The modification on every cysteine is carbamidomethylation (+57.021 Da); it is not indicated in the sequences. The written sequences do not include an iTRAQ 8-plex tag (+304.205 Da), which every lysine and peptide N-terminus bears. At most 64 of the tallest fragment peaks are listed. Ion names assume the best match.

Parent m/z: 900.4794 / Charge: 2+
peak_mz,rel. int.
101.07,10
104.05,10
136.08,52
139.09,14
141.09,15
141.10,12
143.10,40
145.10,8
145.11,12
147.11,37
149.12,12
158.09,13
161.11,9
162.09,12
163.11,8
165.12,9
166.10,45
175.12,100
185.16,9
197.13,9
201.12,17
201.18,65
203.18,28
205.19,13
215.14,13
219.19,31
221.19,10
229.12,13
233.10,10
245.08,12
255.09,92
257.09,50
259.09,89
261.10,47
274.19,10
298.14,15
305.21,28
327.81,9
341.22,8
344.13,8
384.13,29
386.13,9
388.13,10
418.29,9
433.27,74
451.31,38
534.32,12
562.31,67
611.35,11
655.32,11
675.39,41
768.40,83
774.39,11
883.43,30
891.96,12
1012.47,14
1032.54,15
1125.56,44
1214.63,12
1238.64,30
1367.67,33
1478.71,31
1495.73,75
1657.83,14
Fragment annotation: 175.12 -> y1 | 274.19 -> y2 | 655.32 -> y5 | 768.40 -> y6 | 883.43 -> y7 | 1012.47 -> y8 | 1125.56 -> y9 | 1238.64 -> y10 | 1367.67 -> y11 | 433.27 -> b1 | 562.31 -> b2 | 675.39 -> b3 | 1032.54 -> b6 | 158.09 -> y1-NH3 | 1214.63 -> b8-H2O | 534.32 -> a2 | 891.96 -> prec-NH3++ | 101.07 -> immonium Q | 104.05 -> immonium M | 136.08 -> immonium Y
Ranked matches:
* QEIIEDLSYMVR, probability 0.99
Elemental formula: C72[13C]7H130N19[15N]O25S
Calculated mass: 1798.9442 Da
Bonds covered: 9 of 11
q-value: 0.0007
Precursor neutral mass: 1798.944 Da
Order taken from the database: S8-M10

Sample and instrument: The sample was digested using trypsin. The data come from Q Exactive.